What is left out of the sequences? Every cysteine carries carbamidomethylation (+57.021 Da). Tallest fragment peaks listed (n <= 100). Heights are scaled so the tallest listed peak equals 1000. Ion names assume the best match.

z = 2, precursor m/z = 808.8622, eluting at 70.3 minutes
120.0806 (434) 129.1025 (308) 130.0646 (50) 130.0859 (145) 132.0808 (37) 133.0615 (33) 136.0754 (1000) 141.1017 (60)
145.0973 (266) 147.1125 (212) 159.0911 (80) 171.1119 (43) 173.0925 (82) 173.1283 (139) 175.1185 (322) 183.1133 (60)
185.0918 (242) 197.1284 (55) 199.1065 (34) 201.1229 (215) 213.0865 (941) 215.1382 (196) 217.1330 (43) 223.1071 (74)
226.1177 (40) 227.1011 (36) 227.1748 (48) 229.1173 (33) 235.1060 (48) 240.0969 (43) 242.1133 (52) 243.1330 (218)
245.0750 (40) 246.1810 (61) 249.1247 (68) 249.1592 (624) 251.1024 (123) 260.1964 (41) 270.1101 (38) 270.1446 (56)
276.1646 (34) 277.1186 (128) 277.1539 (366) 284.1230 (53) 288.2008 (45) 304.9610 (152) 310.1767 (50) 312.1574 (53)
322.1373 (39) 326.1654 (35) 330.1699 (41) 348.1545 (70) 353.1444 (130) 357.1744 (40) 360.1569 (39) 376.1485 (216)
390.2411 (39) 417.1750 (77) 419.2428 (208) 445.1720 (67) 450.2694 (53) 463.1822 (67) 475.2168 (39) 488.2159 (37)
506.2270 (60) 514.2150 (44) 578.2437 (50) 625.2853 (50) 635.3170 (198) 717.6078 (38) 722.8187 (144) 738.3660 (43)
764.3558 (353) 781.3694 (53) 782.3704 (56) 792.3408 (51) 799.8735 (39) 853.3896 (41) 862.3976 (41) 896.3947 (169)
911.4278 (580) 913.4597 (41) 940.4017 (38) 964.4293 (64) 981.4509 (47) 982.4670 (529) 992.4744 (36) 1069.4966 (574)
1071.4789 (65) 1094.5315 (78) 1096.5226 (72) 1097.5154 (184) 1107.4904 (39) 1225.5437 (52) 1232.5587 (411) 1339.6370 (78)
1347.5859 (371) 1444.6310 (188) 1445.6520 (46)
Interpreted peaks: 136.0754 [imm. Y], 213.0865 [internal-PD], 911.4278 [y7], 1069.4966 [y9], 982.4670 [y8], 120.0806 [imm. F], 1232.5587 [y10], 1347.5859 [y11], 764.3558 [y6], 175.1185 [y1], 145.0973 [a2], 185.0918 [internal-PD-CO], 376.1485 [internal-PDY], 201.1229 [internal-DI-CO], 419.2428 [y3], 635.3170 [y5], 1444.6310 [y12], 722.8187 [y12++], 277.1186 [internal-FE], 251.1024 [internal-YS], 173.0925 [b2], 223.1071 [internal-YS-CO], 348.1545 [internal-AFE], 249.1247 [internal-FE-CO], 463.1822 [internal-PDYS], 270.1446 [b3], 284.1230 [internal-APD], 360.1569 [internal-DIM], 322.1373 [internal-YSA], 229.1173 [internal-DI]
Leading candidate: TAPDYSAFETDIMR (prob. 0.99)
Calculated mass: 1615.7188 Da
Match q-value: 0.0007
Observed mass: 1615.710 Da
Residues whose order the peaks leave open: T1-A2, T10-D11, I12-M13

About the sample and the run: The biological source of the sample is Mus musculus. Sample conditions: material: male germ cells; time: round spermatids; fraction: fraction 1. Digestion was done with trypsin. Recorded with HCD fragmentation (instrument: Q Exactive HF).